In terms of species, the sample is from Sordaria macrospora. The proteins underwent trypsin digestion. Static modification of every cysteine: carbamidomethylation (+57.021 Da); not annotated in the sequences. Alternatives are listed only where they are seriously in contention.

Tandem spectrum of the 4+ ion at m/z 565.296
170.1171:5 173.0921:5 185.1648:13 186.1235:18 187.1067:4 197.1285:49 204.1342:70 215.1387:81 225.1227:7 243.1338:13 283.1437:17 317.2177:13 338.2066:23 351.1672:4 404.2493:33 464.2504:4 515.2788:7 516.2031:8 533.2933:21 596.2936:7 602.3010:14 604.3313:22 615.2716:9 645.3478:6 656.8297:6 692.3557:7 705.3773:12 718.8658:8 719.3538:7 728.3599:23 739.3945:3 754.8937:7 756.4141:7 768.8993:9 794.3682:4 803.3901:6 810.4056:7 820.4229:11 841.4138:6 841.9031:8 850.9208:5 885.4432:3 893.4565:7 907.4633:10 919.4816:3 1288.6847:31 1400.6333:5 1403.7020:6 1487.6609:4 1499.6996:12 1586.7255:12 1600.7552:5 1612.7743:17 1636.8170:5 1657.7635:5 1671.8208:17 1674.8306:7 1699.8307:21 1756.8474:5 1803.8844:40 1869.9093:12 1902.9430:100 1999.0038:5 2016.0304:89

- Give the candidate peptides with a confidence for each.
  EILVERDDGVRDGVTAESLGK (prob. 99%)

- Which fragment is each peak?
  1902.9430 -> y18 | 2016.0304 -> y19 | 215.1387 -> a2 | 204.1342 -> y2 | 1803.8844 -> y17 | 404.2493 -> y4 | 1288.6847 -> y13 | 338.2066 -> b3-H2O | 604.3313 -> y6 | 533.2933 -> y5 | 186.1235 -> y2-H2O | 243.1338 -> b2 | 317.2177 -> y3 | 705.3773 -> y7 | 718.8658 -> b13-H2O++ | 516.2031 -> int(ERDD) | 225.1227 -> b2-H2O | 515.2788 -> y5-H2O | 1674.8306 -> y16 | 719.3538 -> b13-NH3++ | 1403.7020 -> y14 | 173.0921 -> int(TA) | 1636.8170 -> b15-H2O | 1999.0038 -> y19-NH3 | 187.1067 -> y2-NH3